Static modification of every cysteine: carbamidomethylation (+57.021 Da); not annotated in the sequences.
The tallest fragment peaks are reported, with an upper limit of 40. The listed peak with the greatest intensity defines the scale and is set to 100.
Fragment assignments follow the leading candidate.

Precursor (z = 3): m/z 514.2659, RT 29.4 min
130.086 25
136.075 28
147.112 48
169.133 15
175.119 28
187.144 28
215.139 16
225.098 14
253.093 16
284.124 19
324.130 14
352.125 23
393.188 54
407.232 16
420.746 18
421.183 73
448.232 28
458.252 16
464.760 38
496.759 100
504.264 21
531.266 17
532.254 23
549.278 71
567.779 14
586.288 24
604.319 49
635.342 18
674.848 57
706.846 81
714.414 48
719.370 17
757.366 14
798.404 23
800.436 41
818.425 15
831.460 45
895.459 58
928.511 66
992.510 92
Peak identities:
496.759 y8^2
992.510 y8
706.846 y12^2
421.183 PADH internal
549.278 b5
928.511 y8-CH4SO
895.459 y7
674.848 y12-CH4SO^2
147.112 y1
831.460 y7-CH4SO
464.760 y8-CH4SO^2
136.075 imm(Y)
448.232 y7^2
130.086 y1-NH3
586.288 PPYLD internal
798.404 y6
532.254 b5-NH3
284.124 PAD internal
635.342 y5
531.266 b5-H2O
407.232 y3
253.093 DH internal
567.779 b10^2
225.098 DH-CO internal
324.130 ADH internal
Candidate sequences:
#1 KPADHPPYLDM[Oxidation]IK, probability 0.99
Modified residues: oxidation on M11; Precursor error: +0.2 ppm; Matched intensity: 71%; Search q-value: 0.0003; Observed mass: 1539.776 Da; Residues whose order the peaks leave open: P2-H5, L9-D10, M11-I12

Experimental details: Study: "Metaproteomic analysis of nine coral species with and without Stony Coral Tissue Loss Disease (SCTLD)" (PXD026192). Sample conditions: organism: Dichocoenia stokesii; material: coral nubbin (tissue with skeleton). Proteins were digested with trypsin. For these measurements the instrument was Orbitrap Fusion Lumos.